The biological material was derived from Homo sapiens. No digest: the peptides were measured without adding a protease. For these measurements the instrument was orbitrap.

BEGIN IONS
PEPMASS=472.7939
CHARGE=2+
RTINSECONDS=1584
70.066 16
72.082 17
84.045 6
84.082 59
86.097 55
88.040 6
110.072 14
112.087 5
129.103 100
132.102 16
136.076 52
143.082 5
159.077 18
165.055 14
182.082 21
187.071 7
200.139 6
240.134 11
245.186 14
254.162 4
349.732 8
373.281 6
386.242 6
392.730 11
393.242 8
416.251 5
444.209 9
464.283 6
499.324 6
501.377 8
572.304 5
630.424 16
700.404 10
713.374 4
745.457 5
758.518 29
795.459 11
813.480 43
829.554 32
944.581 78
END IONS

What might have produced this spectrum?
DAKEKKLL
Confidence in the match: 0.99

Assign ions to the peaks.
{"imm(E-H2O)": 84.045, "imm(K-NH3)": 84.082, "imm(L/I)": 86.097, "a1": 88.040, "y1": 132.102, "a2": 159.077, "b2": 187.071, "y2": 245.186, "y3": 373.281, "int KEK": 386.242, "b4": 444.209, "precursor-NH3++": 464.283, "int EKKL": 499.324, "y4": 501.377, "b5": 572.304, "y5": 630.424, "b6": 700.404, "y6": 758.518, "b7": 813.480, "y7": 829.554, "precursor": 944.581}

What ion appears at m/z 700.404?
m/z 700.404 = b6; the first 6 residues (DAKEKK), charge 1+.

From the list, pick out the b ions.
b2, b4, b5, b6 and b7.

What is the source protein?
Tetratricopeptide repeat protein 4 (TTC4, O95801), residues 181 to 188.